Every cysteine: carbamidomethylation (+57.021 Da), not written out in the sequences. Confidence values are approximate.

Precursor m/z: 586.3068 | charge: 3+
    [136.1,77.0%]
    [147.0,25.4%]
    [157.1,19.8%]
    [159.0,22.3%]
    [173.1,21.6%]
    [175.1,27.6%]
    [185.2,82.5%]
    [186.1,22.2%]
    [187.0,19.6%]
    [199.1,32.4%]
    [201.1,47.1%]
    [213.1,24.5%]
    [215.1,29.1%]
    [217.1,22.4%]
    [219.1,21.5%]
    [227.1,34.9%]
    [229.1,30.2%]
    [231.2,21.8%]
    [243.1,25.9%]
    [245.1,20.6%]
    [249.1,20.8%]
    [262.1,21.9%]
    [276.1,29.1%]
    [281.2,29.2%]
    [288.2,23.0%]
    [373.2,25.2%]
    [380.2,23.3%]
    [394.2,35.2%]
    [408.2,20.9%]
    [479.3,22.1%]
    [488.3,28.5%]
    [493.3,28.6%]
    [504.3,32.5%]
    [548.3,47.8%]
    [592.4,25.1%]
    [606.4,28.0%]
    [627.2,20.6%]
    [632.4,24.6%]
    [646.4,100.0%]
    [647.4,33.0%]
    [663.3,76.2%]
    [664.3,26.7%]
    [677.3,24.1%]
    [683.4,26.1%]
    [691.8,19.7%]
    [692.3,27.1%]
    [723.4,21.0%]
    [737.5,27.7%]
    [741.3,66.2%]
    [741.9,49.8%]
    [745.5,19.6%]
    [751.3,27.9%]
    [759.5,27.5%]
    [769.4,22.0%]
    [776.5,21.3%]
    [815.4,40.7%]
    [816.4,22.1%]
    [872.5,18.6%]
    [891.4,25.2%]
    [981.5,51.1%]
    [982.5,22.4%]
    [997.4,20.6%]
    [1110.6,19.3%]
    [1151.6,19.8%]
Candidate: FKVEE[Methyl]SYDLKDTLR [moderate, 65%]; alternatively FKVE[Methyl]ESYDLKDTLR [very low, 20%]
Neutral mass: 1755.899 Da
Peak annotations (top candidate): imm(Y) 136.1 | y1-H2O 157.1 | y1 175.1 | b2 276.1 | y2 288.2 | y6(2+) 373.2 | y4 or b4 504.3 | y10(2+) or b10(2+) 627.2 | y5 632.4 | y11(2+) 691.8 | y12(2+) 741.3 | y6 745.5 | y9 1110.6

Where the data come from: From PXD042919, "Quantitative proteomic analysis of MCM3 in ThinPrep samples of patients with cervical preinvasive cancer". The material is from Homo sapiens. Pilot clinical proteomics study testing whether proteins measured in residual ThinPrep cervical cytology samples (notably MCM3 and EVPL) can discriminate women with no lesion (NILM), ASC-US and low-grade lesion or worse (≥LSIL). These runs are the label-free DDA shotgun analyses of individual patient ThinPrep samples, measured in monthly batches on two Orbitrap instruments; targeted PRM was used for quantification. Protease used: trypsin. Fragment tolerance: 0.5 m/z.